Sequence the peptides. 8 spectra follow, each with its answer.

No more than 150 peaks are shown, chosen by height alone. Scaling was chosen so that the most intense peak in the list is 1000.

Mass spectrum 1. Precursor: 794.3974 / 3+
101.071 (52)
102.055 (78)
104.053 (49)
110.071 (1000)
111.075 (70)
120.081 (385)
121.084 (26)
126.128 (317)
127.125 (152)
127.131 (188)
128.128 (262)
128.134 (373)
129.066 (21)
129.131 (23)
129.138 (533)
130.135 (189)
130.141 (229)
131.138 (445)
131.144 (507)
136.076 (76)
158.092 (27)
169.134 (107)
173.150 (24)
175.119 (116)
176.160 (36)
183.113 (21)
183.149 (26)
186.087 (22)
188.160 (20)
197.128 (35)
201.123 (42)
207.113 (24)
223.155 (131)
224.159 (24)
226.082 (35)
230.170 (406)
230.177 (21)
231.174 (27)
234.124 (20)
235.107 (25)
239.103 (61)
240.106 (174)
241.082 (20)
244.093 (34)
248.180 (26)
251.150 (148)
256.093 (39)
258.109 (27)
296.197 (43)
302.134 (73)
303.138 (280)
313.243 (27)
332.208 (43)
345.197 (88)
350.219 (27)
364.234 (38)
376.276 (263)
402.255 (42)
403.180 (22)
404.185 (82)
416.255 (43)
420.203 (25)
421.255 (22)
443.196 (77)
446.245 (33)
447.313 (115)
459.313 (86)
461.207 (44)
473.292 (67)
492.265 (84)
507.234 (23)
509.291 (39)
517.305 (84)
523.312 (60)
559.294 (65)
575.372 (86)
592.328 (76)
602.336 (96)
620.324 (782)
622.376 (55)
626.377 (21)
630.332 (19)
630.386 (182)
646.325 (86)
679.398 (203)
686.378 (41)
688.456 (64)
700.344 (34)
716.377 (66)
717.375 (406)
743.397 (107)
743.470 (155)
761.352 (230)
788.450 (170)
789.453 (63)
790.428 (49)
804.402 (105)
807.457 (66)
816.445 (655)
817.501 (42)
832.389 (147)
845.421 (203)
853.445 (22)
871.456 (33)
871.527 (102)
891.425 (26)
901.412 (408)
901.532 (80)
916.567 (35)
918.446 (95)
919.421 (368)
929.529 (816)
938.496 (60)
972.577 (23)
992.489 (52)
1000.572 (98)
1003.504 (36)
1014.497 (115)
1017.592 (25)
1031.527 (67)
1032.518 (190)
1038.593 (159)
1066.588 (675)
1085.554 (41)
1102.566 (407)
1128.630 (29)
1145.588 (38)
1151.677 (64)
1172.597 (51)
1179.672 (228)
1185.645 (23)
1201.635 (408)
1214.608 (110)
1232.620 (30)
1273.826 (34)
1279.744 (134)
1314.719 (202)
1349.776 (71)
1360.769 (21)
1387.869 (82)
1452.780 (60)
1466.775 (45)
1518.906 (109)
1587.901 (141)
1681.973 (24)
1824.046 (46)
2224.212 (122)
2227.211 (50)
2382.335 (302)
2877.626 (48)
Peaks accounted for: y1+ +K(+229.16) at 376.276; y2+ +M(+15.99) at 523.312; y3+ +Y at 686.378; y4+ +G at 743.397; y5+ +Q at 871.456; b2+ +(+229.16)-SE at 446.245; b4+ +AE at 646.325; b5+ +D at 761.352; b6+ +A at 832.389; b7+ +S at 919.421; b9+ +LL at 1145.588; b10+ +S at 1232.620; y2-CH4SO+ at 459.313; y3-CH4SO+ at 622.376; y4-CH4SO+ at 679.398; y5-CH4SO+ at 807.457; y6-CH4SO+ at 938.496; y8-CH4SO+ at 1172.597; b7-H2O+ at 901.412; b8-H2O+ at 1014.497; b10-H2O+ at 1214.608; a7+ at 891.425; imm Q at 101.071; imm E at 102.055; imm M at 104.053; imm F at 120.081; imm Y at 136.076; whole tag at 230.170; reporter at 126.128; reporter at 127.125; reporter at 127.131; reporter at 128.128; reporter at 128.134; reporter at 129.131; reporter at 129.138; reporter at 130.135; reporter at 130.141; reporter at 131.138; reporter at 131.144; imm F 13C at 121.084; whole tag 13C at 231.174
Suggested sequence: (+229.16)-SEAEDASLLSFMQGYM(+15.99)K(+229.16) (prob. 99%)

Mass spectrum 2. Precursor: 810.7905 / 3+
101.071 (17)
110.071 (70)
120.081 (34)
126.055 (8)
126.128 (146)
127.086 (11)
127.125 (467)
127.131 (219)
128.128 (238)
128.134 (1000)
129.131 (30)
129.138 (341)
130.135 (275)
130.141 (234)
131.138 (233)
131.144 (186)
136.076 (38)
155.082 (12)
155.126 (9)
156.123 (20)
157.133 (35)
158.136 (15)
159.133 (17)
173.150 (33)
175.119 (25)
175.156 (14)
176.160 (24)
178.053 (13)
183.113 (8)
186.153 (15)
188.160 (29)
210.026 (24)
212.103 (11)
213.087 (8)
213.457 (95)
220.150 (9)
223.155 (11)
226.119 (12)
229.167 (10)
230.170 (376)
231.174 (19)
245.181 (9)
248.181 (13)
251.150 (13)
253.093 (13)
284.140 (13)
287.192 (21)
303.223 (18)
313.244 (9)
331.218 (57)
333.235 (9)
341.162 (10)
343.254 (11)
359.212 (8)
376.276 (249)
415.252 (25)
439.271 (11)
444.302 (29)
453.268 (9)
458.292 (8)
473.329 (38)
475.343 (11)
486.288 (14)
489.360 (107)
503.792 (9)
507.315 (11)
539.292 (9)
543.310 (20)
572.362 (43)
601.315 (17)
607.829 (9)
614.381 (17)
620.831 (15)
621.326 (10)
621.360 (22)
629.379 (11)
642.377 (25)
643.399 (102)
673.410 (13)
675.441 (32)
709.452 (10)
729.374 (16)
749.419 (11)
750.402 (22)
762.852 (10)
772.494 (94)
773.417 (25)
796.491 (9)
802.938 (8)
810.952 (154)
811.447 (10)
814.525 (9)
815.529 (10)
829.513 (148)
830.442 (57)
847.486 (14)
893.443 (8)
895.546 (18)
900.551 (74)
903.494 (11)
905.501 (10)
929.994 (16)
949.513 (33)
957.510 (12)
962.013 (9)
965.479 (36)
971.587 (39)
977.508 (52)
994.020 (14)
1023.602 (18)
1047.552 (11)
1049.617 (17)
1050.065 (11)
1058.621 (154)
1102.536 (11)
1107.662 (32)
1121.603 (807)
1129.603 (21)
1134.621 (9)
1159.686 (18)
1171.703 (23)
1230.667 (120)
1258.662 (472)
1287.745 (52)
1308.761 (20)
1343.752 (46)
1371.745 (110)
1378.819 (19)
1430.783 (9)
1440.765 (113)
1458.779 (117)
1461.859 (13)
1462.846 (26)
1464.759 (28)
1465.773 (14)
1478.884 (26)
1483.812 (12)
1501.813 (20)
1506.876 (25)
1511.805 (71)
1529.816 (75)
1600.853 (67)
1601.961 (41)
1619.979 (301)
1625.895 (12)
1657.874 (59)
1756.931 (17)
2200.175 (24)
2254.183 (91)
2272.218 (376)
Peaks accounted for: y1+ +K(+229.16) at 376.276; y2+ +L at 489.360; y2++ at 245.181; y3+ +W at 675.441; y4+ +P at 772.494; y5+ +G at 829.513; y6+ +A at 900.551; y7+ +A at 971.587; y8+ +S at 1058.621; y9+ +I at 1171.703; y10+ +H at 1308.761; y13+ +TTD at 1625.895; b1+ +(+229.16)-G at 287.192; b4++ +K(+229.16)C(+57.02)T at 453.268; b5++ +T at 503.792; b6+ +D at 1121.603; b7+ +H at 1258.662; b8+ +I at 1371.745; b9+ +S at 1458.779; b10+ +A at 1529.816; b11+ +A at 1600.853; b12+ +G at 1657.874; b7-H2O++ at 620.831; b9-H2O+ at 1440.765; b10-H2O+ at 1511.805; a7+ at 1230.667; a8+ at 1343.752; a9+ at 1430.783; a10+ at 1501.813; int(GP-CO) at 127.086; int(GP) at 155.082; int(HI-CO) at 223.155; int(AGP) at 226.119; int(HI) at 251.150; int(DH) at 253.093; int(PW) at 284.140; int(GPW) at 341.162; imm H at 110.071; whole tag at 230.170; reporter at 126.128; reporter at 127.125; reporter at 127.131; reporter at 128.128; reporter at 128.134; reporter at 129.131; reporter at 129.138; reporter at 130.135; reporter at 130.141; reporter at 131.138; reporter at 131.144; whole tag 13C at 231.174; b7-H2O++ 13C at 621.326
Suggested sequence: (+229.16)-GK(+229.16)C(+57.02)TTDHISAAGPWLK(+229.16) as its M+1 isotope (prob. 99%)

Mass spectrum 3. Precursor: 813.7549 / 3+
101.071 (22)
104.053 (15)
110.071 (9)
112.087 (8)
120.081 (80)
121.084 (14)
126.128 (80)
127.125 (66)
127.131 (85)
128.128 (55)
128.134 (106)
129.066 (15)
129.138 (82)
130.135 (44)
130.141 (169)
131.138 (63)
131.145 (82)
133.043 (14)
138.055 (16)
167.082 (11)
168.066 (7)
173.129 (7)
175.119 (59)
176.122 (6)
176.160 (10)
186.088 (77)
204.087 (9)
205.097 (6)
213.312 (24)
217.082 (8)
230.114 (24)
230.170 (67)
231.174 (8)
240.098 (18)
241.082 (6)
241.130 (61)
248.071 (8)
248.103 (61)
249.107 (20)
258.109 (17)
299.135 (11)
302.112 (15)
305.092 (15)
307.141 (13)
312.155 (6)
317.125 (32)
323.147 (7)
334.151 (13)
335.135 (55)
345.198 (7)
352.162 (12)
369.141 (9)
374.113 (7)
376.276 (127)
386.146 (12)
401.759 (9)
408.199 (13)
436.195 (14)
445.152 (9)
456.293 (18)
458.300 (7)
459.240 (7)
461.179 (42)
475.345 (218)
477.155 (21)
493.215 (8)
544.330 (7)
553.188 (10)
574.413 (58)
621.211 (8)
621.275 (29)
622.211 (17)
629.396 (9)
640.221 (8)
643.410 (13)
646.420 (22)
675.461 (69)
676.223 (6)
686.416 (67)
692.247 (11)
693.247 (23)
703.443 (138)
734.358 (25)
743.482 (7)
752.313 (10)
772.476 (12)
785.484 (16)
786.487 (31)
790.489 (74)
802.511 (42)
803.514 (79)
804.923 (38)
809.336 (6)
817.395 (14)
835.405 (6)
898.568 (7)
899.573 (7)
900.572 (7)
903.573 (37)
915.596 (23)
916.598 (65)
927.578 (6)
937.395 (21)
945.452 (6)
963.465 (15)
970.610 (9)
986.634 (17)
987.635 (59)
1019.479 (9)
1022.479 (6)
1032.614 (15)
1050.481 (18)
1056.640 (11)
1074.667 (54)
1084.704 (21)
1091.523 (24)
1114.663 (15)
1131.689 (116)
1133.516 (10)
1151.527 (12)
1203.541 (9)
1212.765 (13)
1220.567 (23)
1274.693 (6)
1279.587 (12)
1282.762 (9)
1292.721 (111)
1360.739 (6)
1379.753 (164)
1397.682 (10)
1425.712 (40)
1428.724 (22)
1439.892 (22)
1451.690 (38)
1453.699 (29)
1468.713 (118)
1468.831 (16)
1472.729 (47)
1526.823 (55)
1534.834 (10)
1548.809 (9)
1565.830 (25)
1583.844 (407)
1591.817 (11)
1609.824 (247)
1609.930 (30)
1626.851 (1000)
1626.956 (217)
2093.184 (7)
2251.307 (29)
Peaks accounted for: y1+ +K(+229.16) at 376.276; y2+ +V at 475.345; y3+ +V at 574.413; y4+ +T at 675.461; y5+ +D at 790.489; y6+ +L at 903.573; y7+ +E at 1032.614; b3+ +GAG at 186.088; b4+ +M at 317.125; b8+ at 752.313; b9+ +G at 809.336; b10+ +Q at 937.395; b11+ +I at 1050.481; b12+ +T at 1151.527; b13+ +Q at 1279.587; y5-H2O+ at 772.476; b12-H2O+ at 1133.516; a2+ at 101.071; a11+ at 1022.479; imm M at 104.053; imm H at 110.071; whole tag at 230.170; reporter at 126.128; reporter at 127.125; reporter at 127.131; reporter at 128.128; reporter at 128.134; reporter at 129.138; reporter at 130.135; reporter at 130.141; reporter at 131.138; reporter at 131.145; whole tag 13C at 231.174
Suggested sequence: GAGMP(+15.99)GQHGQITQQELDTVVK(+229.16) (prob. 98%)

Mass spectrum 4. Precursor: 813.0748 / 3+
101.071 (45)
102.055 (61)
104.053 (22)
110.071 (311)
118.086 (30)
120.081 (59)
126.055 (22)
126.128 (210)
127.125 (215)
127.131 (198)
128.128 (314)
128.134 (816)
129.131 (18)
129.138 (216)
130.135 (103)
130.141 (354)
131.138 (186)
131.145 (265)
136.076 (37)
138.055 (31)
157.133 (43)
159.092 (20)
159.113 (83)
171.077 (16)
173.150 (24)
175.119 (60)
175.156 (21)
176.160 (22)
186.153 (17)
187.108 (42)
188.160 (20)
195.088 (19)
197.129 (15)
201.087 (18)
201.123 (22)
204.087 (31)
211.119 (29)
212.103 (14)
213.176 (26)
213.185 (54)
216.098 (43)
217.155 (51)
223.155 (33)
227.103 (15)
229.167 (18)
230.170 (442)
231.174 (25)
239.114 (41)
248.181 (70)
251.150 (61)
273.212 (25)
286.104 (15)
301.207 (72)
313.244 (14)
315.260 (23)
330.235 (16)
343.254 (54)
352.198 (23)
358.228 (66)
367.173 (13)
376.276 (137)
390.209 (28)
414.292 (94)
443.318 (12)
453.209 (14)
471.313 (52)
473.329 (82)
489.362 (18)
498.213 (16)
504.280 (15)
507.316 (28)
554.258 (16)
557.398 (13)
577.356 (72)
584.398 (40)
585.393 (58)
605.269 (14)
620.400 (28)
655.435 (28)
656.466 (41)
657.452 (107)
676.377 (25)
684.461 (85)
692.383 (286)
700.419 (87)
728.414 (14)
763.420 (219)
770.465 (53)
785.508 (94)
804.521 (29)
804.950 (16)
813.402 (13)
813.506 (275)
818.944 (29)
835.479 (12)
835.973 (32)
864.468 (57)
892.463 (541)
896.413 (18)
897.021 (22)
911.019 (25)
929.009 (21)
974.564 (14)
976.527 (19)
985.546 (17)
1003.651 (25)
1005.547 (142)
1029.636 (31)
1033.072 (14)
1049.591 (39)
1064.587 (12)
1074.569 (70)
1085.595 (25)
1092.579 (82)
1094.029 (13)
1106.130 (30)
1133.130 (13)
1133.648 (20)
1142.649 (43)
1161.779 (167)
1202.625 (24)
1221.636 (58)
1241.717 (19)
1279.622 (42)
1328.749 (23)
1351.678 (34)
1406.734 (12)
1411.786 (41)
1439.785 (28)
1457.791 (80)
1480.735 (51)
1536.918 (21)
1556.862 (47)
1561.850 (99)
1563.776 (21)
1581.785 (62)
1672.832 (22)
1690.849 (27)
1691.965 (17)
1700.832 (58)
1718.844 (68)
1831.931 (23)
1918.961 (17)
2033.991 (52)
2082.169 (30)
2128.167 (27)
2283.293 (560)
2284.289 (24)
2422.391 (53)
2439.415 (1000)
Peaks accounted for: y1+ +V at 118.086; y2+ +V at 217.155; b1+ +(+229.16)-A at 301.207; b2+ +L at 414.292; b3+ +Y at 577.356; b4+ +D at 692.383; b5+ +A at 763.420; b6+ +E at 892.463; b7+ +L at 1005.547; b8+ +S at 1092.579; b10+ +QM at 1351.678; b8-H2O+ at 1074.569; b9-H2O+ at 1202.625; a1+ at 273.212; a6+ at 864.468; a8+ at 1064.587; int(THI) at 352.198; int(QTH) at 367.173; int(HISD) at 453.209; int(MQTH) at 498.213; imm Q at 101.071; imm E at 102.055; imm M at 104.053; imm H at 110.071; imm Y at 136.076; whole tag at 230.170; reporter at 126.128; reporter at 127.125; reporter at 127.131; reporter at 128.128; reporter at 128.134; reporter at 129.131; reporter at 129.138; reporter at 130.135; reporter at 130.141; reporter at 131.138; reporter at 131.145; whole tag 13C at 231.174
Suggested sequence: (+229.16)-ALYDAELSQMQTHISDTSVV (prob. 99%)

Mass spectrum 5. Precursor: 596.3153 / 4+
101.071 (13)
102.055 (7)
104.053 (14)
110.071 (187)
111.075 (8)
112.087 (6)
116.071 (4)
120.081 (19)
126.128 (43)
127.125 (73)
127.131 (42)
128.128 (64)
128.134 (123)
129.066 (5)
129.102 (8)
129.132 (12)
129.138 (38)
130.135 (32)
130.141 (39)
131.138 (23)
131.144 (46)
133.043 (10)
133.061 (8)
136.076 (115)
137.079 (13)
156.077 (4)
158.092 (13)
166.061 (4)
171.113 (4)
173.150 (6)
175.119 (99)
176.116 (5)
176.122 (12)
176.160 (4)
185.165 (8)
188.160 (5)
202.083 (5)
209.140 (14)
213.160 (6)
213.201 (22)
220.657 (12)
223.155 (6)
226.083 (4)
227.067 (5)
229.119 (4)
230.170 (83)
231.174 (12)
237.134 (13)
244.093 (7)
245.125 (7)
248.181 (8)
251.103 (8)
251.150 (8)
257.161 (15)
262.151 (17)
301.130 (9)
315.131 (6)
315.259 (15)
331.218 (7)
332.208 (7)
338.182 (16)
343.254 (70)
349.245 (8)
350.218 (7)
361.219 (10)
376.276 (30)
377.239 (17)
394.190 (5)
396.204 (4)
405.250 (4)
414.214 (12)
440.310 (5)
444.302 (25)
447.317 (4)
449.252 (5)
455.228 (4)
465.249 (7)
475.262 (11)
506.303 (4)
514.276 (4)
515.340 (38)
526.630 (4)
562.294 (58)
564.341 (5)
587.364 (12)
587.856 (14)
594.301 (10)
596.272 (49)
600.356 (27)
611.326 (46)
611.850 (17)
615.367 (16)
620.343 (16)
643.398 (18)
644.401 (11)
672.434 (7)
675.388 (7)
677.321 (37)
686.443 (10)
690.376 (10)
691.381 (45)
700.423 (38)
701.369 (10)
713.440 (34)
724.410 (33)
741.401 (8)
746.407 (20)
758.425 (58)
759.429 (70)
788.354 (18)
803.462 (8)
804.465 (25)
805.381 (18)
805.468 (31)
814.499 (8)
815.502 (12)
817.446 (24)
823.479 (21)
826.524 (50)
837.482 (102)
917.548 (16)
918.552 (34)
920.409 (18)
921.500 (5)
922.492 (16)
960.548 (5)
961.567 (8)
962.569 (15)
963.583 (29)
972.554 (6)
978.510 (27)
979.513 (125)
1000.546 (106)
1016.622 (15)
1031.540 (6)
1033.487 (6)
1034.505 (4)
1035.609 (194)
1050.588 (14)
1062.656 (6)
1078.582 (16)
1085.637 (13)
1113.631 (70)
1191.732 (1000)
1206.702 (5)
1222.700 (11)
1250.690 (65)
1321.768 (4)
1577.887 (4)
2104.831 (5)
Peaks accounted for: y1+ +R at 175.119; y2+ +S at 262.151; y3+ +V at 361.219; y4+ +N at 475.262; y5+ +S at 562.294; y6+ +N(+0.98) at 677.321; y7+ +Q at 805.381; y8+ +D at 920.409; y9+ +L at 1033.487; b1+ +(+229.16)-I at 343.254; b2+ +P at 440.310; b4+ +PY at 700.423; b5+ +H at 837.482; b6+ +Y at 1000.546; b7+ +I at 1113.631; b8+ +H at 1250.690; b9++ +V at 675.388; b11+++ +LD at 526.630; y1-NH3+ at 158.092; y2-NH3+ at 245.125; y7-NH3+ at 788.354; y7-H2O++ at 394.190; a1+ at 315.259; a6+ at 972.554; a7+ at 1085.637; a8+ at 1222.700; int(IHV) at 350.218; int(HYI) at 414.214; int(HVLD) at 465.249; imm Q at 101.071; imm H at 110.071; imm R-NH3 at 112.087; imm Y at 136.076; whole tag at 230.170; reporter at 126.128; reporter at 127.125; reporter at 127.131; reporter at 128.128; reporter at 128.134; reporter at 129.132; reporter at 129.138; reporter at 130.135; reporter at 130.141; reporter at 131.138; reporter at 131.144; imm H 13C at 111.075; imm Y 13C at 137.079; y1+ 13C at 176.122; whole tag 13C at 231.174
Suggested sequence: (+229.16)-IPPYHYIHVLDQN(+0.98)SNVSR (prob. 98%)

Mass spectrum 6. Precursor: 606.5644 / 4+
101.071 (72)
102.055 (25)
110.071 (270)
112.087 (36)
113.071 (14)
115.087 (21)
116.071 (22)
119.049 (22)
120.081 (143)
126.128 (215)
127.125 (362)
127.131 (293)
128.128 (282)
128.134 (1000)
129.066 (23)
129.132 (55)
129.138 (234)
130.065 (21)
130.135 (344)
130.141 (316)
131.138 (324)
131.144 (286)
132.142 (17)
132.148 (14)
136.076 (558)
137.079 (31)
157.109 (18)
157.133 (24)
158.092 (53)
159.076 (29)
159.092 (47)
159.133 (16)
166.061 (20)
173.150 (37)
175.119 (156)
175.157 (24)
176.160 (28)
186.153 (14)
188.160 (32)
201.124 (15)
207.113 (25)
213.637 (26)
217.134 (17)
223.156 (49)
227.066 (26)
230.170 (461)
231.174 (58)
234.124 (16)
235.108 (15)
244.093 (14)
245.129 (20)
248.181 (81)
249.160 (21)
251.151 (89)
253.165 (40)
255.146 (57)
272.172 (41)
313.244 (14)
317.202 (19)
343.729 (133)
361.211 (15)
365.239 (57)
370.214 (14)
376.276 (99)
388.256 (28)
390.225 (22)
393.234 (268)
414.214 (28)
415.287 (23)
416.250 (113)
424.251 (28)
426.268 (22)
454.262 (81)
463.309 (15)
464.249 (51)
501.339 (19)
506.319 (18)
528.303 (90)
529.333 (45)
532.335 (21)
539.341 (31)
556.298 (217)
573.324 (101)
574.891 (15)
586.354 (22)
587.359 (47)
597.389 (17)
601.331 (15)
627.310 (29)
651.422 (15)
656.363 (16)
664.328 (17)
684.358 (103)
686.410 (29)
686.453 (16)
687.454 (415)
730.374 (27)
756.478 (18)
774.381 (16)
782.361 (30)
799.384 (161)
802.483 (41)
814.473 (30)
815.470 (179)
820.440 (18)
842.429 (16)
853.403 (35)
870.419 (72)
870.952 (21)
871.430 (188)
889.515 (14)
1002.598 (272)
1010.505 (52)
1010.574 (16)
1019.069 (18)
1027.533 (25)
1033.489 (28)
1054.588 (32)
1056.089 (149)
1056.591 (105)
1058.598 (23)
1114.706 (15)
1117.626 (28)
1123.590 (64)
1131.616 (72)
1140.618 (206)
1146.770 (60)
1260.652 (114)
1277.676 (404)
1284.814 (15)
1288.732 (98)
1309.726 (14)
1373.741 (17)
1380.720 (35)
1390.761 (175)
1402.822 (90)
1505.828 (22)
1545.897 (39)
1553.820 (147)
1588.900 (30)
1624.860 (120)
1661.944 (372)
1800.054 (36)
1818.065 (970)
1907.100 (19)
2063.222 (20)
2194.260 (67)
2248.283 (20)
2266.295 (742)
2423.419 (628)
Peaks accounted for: y1+ +R at 175.119; y4+ +STT at 464.249; y5+ +Y at 627.310; y6+ +F at 774.381; y7+ +P at 871.430; y8+ +R at 1027.533; y9+ +L at 1140.618; y10+ +H at 1277.676; y11+ +L at 1390.761; y12+ +Y at 1553.820; y13+ +A at 1624.860; b1+ +(+229.16)-Y at 393.234; b2+ +Y at 556.298; b3+ +Q at 684.358; b4+ +N(+0.98) at 799.384; b5+ +A at 870.419; b6+ +Y at 1033.489; y1-H2O+ at 157.109; y1-NH3+ at 158.092; y8-NH3+ at 1010.505; y9-NH3+ at 1123.590; y10-NH3+ at 1260.652; y11-NH3+ at 1373.741; b4-NH3+ at 782.361; a1+ at 365.239; a2+ at 528.303; a3+ at 656.363; a5+ at 842.429; int(YLH) at 414.214; imm Q at 101.071; imm H at 110.071; imm R-NH3 at 112.087; imm F at 120.081; imm Y at 136.076; whole tag at 230.170; reporter at 126.128; reporter at 127.125; reporter at 127.131; reporter at 128.128; reporter at 128.134; reporter at 129.132; reporter at 129.138; reporter at 130.135; reporter at 130.141; reporter at 131.138; reporter at 131.144; reporter 13C at 132.142; reporter 13C at 132.148; imm Y 13C at 137.079; whole tag 13C at 231.174
Suggested sequence: (+229.16)-YYQN(+0.98)AYLHLRPFYSTTR (prob. 99%)

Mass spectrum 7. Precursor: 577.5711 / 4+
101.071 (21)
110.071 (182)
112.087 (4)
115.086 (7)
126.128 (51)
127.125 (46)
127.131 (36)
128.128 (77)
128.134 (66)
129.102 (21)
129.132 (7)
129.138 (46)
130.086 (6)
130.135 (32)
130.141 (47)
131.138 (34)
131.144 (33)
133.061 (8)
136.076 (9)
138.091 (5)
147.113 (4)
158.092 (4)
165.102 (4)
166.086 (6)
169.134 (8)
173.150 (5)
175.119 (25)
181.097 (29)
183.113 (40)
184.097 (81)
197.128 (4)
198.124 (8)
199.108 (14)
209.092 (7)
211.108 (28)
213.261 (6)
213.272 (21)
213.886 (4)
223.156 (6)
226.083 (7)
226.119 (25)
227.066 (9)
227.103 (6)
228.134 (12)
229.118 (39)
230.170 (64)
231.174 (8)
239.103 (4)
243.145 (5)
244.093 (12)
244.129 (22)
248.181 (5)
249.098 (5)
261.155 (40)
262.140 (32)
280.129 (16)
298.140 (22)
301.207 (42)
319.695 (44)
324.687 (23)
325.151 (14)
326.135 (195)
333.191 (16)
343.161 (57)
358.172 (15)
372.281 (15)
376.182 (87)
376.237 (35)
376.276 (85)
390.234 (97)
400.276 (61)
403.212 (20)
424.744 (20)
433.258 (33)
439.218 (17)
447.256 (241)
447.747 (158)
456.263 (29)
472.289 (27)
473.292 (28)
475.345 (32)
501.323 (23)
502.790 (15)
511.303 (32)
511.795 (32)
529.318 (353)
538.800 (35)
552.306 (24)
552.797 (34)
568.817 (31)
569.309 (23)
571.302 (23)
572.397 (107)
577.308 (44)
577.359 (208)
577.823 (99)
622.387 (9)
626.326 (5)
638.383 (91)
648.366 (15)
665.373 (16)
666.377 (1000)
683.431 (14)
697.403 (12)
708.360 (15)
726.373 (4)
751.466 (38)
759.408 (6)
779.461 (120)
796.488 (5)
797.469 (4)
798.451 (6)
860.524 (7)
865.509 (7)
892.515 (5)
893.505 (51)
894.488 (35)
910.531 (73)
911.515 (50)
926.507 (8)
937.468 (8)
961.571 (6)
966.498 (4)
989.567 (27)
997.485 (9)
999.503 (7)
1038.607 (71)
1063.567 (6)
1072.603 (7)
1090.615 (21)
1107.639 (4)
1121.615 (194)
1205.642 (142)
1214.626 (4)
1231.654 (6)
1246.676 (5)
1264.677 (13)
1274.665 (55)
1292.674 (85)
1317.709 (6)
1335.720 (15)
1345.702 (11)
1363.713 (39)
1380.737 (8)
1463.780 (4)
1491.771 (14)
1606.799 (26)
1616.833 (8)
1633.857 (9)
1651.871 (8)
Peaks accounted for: y1+ +K(+229.16) at 376.276; y2+ +V at 475.345; y3+ +P at 572.397; b4+ at 860.524; b5+ +E at 989.567; b6+ +T at 1090.615; b7+ +D at 1205.642; b8+ +S at 1292.674; b9+ +A at 1363.713; b10+ +Q at 1491.771; b11+ +D at 1606.799; y4-NH3+ at 683.431; y5-H2O+ at 797.469; y5-NH3+ at 798.451; y6-NH3+ at 926.507; b6-H2O+ at 1072.603; b8-H2O+ at 1274.665; b9-H2O+ at 1345.702; a5+ at 961.571; a8+ at 1264.677; a9+ at 1335.720; a10+ at 1463.780; imm Q at 101.071; whole tag at 230.170; reporter at 126.128; reporter at 127.125; reporter at 127.131; reporter at 128.128; reporter at 128.134; reporter at 129.132; reporter at 129.138; reporter at 130.135; reporter at 130.141; reporter at 131.138; reporter at 131.144; whole tag 13C at 231.174
Suggested sequence: (+229.16)-EK(+229.16)GSETDSAQDQPVK(+229.16) as its M+1 isotope (prob. 90%)

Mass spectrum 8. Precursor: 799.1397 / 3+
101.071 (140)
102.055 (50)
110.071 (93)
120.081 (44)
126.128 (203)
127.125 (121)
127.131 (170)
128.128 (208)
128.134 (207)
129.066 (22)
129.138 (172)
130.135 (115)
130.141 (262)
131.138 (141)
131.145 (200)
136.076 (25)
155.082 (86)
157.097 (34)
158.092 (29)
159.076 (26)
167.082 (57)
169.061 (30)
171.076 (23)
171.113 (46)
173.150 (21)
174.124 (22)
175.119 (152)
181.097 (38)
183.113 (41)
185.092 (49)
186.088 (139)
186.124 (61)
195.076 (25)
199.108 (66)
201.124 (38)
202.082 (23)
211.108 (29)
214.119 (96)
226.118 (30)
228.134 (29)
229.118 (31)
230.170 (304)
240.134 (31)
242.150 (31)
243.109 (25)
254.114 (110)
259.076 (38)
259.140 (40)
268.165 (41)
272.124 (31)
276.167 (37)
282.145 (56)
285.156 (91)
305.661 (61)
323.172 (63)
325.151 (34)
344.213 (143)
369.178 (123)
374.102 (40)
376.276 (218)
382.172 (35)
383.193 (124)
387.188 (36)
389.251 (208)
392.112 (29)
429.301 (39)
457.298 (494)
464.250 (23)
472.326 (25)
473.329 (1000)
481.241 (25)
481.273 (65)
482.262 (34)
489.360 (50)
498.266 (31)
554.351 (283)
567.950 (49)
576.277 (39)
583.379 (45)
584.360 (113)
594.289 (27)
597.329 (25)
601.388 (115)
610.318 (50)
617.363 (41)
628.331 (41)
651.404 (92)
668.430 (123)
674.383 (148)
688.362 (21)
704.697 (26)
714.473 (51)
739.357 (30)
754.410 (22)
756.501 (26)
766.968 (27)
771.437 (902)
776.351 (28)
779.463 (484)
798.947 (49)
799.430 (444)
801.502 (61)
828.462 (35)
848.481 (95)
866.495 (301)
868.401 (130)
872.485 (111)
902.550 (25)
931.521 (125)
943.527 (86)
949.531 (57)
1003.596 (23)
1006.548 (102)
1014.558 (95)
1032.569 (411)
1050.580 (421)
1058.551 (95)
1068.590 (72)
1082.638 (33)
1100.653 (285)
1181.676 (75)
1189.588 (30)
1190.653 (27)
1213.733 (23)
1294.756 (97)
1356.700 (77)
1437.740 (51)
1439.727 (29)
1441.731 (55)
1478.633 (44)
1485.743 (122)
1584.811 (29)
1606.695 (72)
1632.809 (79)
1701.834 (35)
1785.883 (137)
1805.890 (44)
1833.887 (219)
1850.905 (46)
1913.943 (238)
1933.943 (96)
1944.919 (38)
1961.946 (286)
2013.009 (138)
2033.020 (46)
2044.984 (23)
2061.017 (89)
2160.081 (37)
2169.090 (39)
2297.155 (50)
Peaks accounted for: y1+ +K(+229.16) at 376.276; y2+ +P at 473.329; y3+ +Q at 601.388; y4+ +L at 714.473; y5+ +S at 801.502; y6+ +T at 902.550; y7+ +T at 1003.596; y8+ +P at 1100.653; y9+ +L at 1213.733; b1+ +(+229.16)-N at 344.213; b2+ +L at 457.298; b3+ +P at 554.351; b4+ +P at 651.404; b5+ +Q at 779.463; b6+ +S at 866.495; b8+ +TT at 1068.590; b9+ +L at 1181.676; b10+ +L at 1294.756; y3-H2O+ at 583.379; y3-NH3+ at 584.360; y8-H2O+ at 1082.638; b6-H2O+ at 848.481; b7-H2O+ at 949.531; b8-H2O+ at 1050.580; a2+ at 429.301; int(PPQ) at 323.172; int(PTTS) at 387.188; int(PQSTTL) at 628.331; imm Q at 101.071; whole tag at 230.170; reporter at 126.128; reporter at 127.125; reporter at 127.131; reporter at 128.128; reporter at 128.134; reporter at 129.138; reporter at 130.135; reporter at 130.141; reporter at 131.138; reporter at 131.145
Suggested sequence: (+229.16)-NLPPQSTTLLPTTSLQPK(+229.16) as its M+1 isotope (prob. 99%)

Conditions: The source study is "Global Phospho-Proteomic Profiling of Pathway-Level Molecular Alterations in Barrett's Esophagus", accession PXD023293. The sample material stems from Homo sapiens. Proteolysis: trypsin. For these measurements the instrument was Q Exactive HF-X. Where isotope peaks gave a fragment's charge, it was converted to its singly charged m/z.